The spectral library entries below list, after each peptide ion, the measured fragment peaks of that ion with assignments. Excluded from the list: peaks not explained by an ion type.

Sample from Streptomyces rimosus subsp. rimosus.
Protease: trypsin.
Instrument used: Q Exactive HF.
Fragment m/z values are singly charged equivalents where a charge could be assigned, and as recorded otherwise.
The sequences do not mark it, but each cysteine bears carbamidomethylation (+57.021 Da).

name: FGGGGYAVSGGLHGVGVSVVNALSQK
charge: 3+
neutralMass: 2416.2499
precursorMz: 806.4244
m_z: [177.1029, 205.0978, 258.1451, 262.1188, 275.1695, 362.2045, 475.2899, 546.3313, 592.2507, 660.3701, 759.4413, 945.5413, 1021.5694, 1101.6274, 1257.7230, 1394.7776, 1621.9125, 1690.9432, 1708.9396, 1808.0059, 1879.0452, 2042.1069, 2099.1304, 2156.1550, 2213.1768, 2270.2009]
i: [24, 40, 12, 16, 11, 42, 16, 11, 10, 29, 26, 45, 12, 67, 63, 63, 20, 9, 92, 73, 100, 16, 37, 18, 36, 61]
assignment: ["a2", "b2", "y2-NH3", "b3", "y2", "y3", "y4", "y5", "b7-H2O", "y6", "y7", "y9", "y21²⁺", "y11", "y13", "y14", "y17", "y18-H2O", "y18", "y19", "y20", "y21", "y22", "y23", "y24", "y25"]
Match probability: 0.99

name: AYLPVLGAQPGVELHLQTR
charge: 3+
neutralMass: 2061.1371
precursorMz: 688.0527
m_z: [155.0820, 169.1340, 171.1133, 175.1195, 197.1290, 207.1134, 211.1449, 226.1190, 235.1083, 242.1503, 257.1250, 310.2127, 367.2324, 370.2089, 383.1931, 404.2273, 438.2716, 517.3115, 566.3314, 654.3718, 759.9250, 767.4565, 896.4988, 1052.5813, 1149.6417, 1277.7000, 1405.7574]
i: [3, 22, 3, 11, 19, 23, 3, 3, 22, 4, 4, 6, 3, 5, 3, 4, 4, 6, 7, 8, 7, 9, 10, 6, 100, 4, 11]
assignment: ["int. PG", "int. PV-CO", "int. LG", "y1", "int. PV", "a2", "int. LP", "int. QP", "b2", "int. LQ", "int. GAQ", "int. LPV", "int. PVLG", "int. LGAQ", "int. PGVE", "y3", "int. PVLGA", "y4", "int. PVLGAQ", "y5", "y14²⁺", "y6", "y7", "y9", "y10", "y11", "y13"]
Match probability: 0.99

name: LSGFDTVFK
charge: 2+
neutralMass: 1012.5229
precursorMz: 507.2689
m_z: [72.0817, 74.0608, 84.0816, 86.0973, 120.0813, 129.1027, 130.0867, 147.1131, 173.1289, 177.1022, 183.1133, 201.1238, 205.0976, 240.1351, 294.1819, 320.1259, 393.2511, 407.1566, 421.1734, 494.2974, 502.2309, 609.3267, 756.3920, 813.4149, 900.4476, 1013.5369]
i: [12, 1, 4, 100, 32, 5, 3, 6, 15, 2, 3, 9, 1, 2, 12, 2, 3, 2, 3, 4, 2, 4, 2, 10, 15, 7]
assignment: ["immonium V", "immonium T", "immonium K-NH3", "immonium L/I", "immonium F", "y1-H2O", "y1-NH3", "y1", "a2", "int. GF-CO", "b2-H2O", "b2", "int. GF", "b3-H2O", "y2", "int. GFD", "y3", "int. SGFD", "int. GFDT", "y4", "b5-H2O", "y5", "y6", "y7", "y8", "prec"]
Match probability: 0.99

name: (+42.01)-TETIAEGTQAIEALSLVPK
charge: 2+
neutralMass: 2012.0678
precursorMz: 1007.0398
m_z: [147.1130, 226.1552, 244.1660, 255.0979, 273.1082, 314.1716, 343.2347, 346.1621, 356.1458, 374.1563, 456.3196, 459.2462, 469.2309, 487.2416, 540.2631, 543.3513, 558.2781, 656.4365, 687.3198, 727.4780, 827.3729, 845.3895, 856.5154, 955.4342, 969.6011, 1026.4670, 1040.6385, 1044.4849, 1157.5704, 1168.6963, 1308.7570, 1326.7656, 1437.7957, 1455.8068, 1508.8320, 1526.8455]
i: [8, 7, 68, 19, 10, 4, 20, 9, 100, 55, 4, 5, 75, 44, 6, 18, 32, 5, 10, 7, 6, 8, 15, 4, 7, 5, 13, 27, 4, 8, 5, 29, 4, 17, 6, 33]
assignment: ["y1", "y2-H2O", "y2", "b2-H2O", "b2", "int. IAE", "y3", "a3", "b3-H2O", "b3", "y4", "a4", "b4-H2O", "b4", "b5-H2O", "y5", "b5", "y6", "b6", "y7", "b8-H2O", "b8", "y8", "b9-H2O", "y9", "b10-H2O", "y10", "b10", "b11", "y11", "y13-H2O", "y13", "y14-H2O", "y14", "y15-H2O", "y15"]
Match probability: 0.99